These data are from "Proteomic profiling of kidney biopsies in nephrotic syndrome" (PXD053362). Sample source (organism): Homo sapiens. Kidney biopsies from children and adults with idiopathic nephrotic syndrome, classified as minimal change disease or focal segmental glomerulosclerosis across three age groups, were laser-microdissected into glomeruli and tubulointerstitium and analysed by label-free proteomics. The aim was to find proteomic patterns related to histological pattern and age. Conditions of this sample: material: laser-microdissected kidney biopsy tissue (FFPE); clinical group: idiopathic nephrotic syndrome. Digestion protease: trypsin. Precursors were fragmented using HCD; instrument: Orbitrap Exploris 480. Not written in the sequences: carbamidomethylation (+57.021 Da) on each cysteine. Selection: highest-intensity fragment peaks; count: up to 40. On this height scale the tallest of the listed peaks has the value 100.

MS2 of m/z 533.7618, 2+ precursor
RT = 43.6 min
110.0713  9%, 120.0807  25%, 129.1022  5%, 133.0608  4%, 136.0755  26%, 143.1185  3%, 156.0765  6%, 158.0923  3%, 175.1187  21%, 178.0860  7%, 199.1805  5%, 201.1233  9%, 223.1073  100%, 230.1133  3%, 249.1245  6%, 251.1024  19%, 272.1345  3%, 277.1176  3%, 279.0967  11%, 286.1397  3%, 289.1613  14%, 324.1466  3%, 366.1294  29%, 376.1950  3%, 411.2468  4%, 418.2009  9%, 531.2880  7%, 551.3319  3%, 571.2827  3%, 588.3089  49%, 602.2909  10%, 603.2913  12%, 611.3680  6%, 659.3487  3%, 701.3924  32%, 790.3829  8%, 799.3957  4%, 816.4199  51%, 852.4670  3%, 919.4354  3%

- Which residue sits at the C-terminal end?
  It is arginine (R).

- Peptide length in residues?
  The peptide has 9 residues.

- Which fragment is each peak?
  y1 +R 175.12
y2 +N 289.16
y3 +E 418.20
y4 +I 531.29
y5 +G 588.31
y6 +L 701.39
y7 +D 816.42
b2 +SY 251.10
b3 +D 366.13
y1-NH3 158.09
y2-NH3 272.13
y5-NH3 571.28
y7-NH3 799.40
a2 223.11
YD internal 279.10
DLG internal 286.14
imm(Y) 136.08

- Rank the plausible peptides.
  SYDLGIENR
Confidence: 0.99

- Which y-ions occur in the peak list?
  y1, y2, y3, y4, y5, y6 and y7.

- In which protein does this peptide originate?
  Isocitrate dehydrogenase [NADP] cytoplasmic (IDH1, O75874), residues 41 to 49.

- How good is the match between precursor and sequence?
  Compared with the calculated m/z (533.7618), the error amounts to 0.0 ppm.

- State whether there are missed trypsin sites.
  Zero missed sites.